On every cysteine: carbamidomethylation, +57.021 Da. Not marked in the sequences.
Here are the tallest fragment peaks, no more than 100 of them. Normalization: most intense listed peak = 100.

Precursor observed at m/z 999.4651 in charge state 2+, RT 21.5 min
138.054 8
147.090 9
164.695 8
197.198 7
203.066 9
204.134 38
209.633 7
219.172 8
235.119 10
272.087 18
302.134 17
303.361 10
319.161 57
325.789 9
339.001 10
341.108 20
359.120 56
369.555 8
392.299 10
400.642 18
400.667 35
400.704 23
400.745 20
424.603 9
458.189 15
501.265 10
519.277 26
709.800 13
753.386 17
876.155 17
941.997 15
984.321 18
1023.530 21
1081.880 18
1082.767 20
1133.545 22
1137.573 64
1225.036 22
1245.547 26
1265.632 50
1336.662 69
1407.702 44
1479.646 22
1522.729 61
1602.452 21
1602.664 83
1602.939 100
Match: DSSSVDAAQNNRPHTVDGK (99%)
Mods: none | Monoisotopic mass: 1996.9199 Da | Error: -2.1 ppm | Protein: Putative heterogeneous nuclear ribonucleoprotein (A0A3Q0KF16) | Position in protein: 64-82 | Taxon: Schistosoma mansoni
Peak annotations: b2 at 203.066 | y2 at 204.134 | int(PH) at 235.119 | b3-H2O at 272.087 | y3-NH3 at 302.134 | y3 at 319.161 | b4-H2O at 359.120 | b5-H2O at 458.189 | y5-H2O at 501.265 | y5 at 519.277 | y7 at 753.386 | y9 at 1023.530 | y10 at 1137.573 | b12 at 1245.547 | y11 at 1265.632 | y12 at 1336.662 | y13 at 1407.702 | b14 at 1479.646 | y14 at 1522.729

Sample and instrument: organism=Schistosoma mansoni. Sample details: material: esophageal fragment of adult worm; time: adult, 45 days after mouse infection. Digestion protease: trypsin. MS/MS acquired on Q Exactive HF.